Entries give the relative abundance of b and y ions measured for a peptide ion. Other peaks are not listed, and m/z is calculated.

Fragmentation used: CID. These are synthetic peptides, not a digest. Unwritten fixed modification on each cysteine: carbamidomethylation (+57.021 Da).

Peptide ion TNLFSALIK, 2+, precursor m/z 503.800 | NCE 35
147.1128 10 y1
216.0979 539 b2
260.1969 120 y2
329.1819 320 b3
373.2809 120 y3
396.2549 40 y7^2
444.3181 100 y4
453.2764 20 y8^2
476.2504 240 b4
531.3501 649 y5
563.2824 30 b5
634.3195 30 b6
678.4185 999 y6
747.4036 70 b7
791.5026 829 y7
860.4876 50 b8
905.5455 20 y8

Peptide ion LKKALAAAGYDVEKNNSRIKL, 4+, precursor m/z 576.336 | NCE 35
185.4723 10 b5^3
242.1863 50 b2
260.1969 20 y2
313.2234 30 b6^2
348.7420 40 b7^2
370.2813 60 b3
373.2809 10 y3
384.2605 50 b8^2
401.2362 30 b12^3
412.7713 30 b9^2
422.7536 10 y7^2
439.2491 30 y11^3
441.3184 20 b4
444.2504 10 b13^3
486.8011 60 y8^2
486.9487 60 b14^3
494.3029 160 b10^2
512.6107 240 y13^3
524.9630 20 b15^3
529.3820 20 y4
536.2898 220 y14^3
551.3224 90 y9^2
551.8164 140 b11^2
554.4025 100 b5
559.9688 110 y15^3
562.9773 50 b16^3
583.6478 50 y16^3
600.8566 150 y10^2
616.4141 20 y5
621.3425 40 y17^3
625.4396 80 b6
644.0217 70 b18^3
645.0215 110 y18^3
658.3701 170 y11^2
665.8719 20 b13^2
681.7164 30 b19^3
687.7199 999 y19^3
696.4767 80 b7
724.4147 60 b20^3
729.9194 20 b14^2
730.4570 180 y6
739.9017 200 y12^2
767.5138 50 b8
768.4125 519 y13^2
803.9310 290 y14^2
824.5353 40 b9
839.4496 160 y15^2
844.4999 30 y7
874.9681 100 y16^2
931.5101 30 y17^2
967.0287 40 y18^2

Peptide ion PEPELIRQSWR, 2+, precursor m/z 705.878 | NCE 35
227.1026 30 b2
448.2303 10 y3
453.1980 10 b4
479.7827 90 y7^2
566.2820 10 b5
576.2889 60 y4
592.8304 999 y9^2
657.3517 20 y10^2
679.3661 20 b6
835.4672 20 b7
1236.6372 30 b10

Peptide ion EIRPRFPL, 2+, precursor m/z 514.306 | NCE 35
229.1547 60 y2
326.6981 70 b5^2
376.2231 20 y3
393.2427 60 y6^2
399.2350 40 b3
400.2323 40 b6^2
448.7587 80 b7^2
449.7847 999 y7^2
496.2878 60 b4
629.3770 120 y5
652.3889 10 b5